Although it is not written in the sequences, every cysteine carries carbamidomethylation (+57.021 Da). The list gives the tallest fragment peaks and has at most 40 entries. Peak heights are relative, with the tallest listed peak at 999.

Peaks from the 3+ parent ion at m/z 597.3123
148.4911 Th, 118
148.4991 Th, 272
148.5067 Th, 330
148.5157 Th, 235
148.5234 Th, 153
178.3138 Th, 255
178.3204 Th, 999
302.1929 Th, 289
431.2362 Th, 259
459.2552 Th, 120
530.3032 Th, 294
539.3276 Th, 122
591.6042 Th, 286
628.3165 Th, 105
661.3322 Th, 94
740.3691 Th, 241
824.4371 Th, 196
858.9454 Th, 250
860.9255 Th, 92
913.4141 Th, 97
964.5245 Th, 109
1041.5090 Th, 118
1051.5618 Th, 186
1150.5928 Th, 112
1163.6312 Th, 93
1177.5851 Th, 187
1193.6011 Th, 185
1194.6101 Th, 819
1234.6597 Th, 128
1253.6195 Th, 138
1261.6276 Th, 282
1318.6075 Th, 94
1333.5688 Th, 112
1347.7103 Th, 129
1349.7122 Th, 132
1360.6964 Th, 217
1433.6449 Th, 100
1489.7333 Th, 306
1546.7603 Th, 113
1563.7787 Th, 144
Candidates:
1) RAGEVSPLHSAPQESKP [highly likely, 90%]
Elemental formula: C76H124N24O26 | Mass error: +1.8 ppm | Share of listed intensity explained: 30% | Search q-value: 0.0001
Fragment annotation:
302.1929: c3
431.2362: c4
530.3032: c5
740.3691: z7
964.5245: c9
1051.5618: c10
1261.6276: z12
1347.7103: c13
1360.6964: z13
1489.7333: z14
1546.7603: b15
1563.7787: c15

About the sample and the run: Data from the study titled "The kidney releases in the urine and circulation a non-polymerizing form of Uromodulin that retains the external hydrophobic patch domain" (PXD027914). Immunoprecipitation with anti-THP+EHP antibody; urea denaturation, TCEP reduction, chloroacetamide alkylation, PNGase F deglycosylation, trypsin/LysC or chymotrypsin digestion, C18 cleanup; Orbitrap Fusion Lumos (CID or EThcD) or Exploris 480 with FAIMS. The sample: organism: Homo sapiens; method: Orbitrap Fusion Lumos, trypsin digest, EThcD. The enzyme used for digestion was trypsin. Fragmentation by EThcD.